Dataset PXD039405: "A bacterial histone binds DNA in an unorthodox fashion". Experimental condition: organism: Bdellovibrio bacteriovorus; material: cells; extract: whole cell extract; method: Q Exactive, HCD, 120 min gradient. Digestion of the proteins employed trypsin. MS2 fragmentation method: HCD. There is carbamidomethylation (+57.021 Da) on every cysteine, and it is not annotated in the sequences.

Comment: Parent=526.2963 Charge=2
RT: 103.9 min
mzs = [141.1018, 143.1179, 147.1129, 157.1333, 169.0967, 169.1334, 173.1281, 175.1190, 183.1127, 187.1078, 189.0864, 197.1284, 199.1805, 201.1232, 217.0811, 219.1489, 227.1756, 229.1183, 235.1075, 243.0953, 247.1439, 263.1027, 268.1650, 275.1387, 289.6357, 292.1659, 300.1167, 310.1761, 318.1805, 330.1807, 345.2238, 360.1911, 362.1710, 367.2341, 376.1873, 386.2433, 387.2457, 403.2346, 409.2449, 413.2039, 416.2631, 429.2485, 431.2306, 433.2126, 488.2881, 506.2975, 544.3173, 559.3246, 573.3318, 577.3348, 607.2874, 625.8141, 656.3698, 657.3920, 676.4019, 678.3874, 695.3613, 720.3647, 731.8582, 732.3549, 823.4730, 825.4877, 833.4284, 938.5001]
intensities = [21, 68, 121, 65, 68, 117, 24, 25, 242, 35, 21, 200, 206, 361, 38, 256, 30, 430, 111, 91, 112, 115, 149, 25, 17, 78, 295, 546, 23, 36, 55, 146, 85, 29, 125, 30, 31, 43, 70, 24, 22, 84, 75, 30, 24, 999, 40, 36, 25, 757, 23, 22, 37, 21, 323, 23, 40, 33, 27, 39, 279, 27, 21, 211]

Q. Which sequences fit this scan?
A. {"LDFVAPVYK": "secure"}

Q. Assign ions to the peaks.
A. 147.11 -> y1; 310.18 -> y2; 409.24 -> y3; 506.30 -> y4; 577.33 -> y5; 676.40 -> y6; 823.47 -> y7; 938.50 -> y8; 229.12 -> b2; 376.19 -> b3; 292.17 -> y2-H2O; 488.29 -> y4-H2O; 201.12 -> a2; 141.10 -> AP-CO internal; 169.10 -> AP internal; 169.13 -> PV-CO internal; 197.13 -> PV internal; 219.15 -> FV-CO internal; 235.11 -> DF-CO internal; 247.14 -> FV internal; 263.10 -> DF internal; 268.17 -> VAP internal; 318.18 -> FVA internal; 360.19 -> PVY internal; 362.17 -> DFV internal; 367.23 -> VAPV internal; 431.23 -> APVY internal

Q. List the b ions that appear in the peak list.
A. b2 and b3.

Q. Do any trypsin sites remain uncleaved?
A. None present.

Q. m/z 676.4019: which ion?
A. The signal at m/z 676.4019 is annotated y6: the last 6 residues (VAPVYK), charge 1+.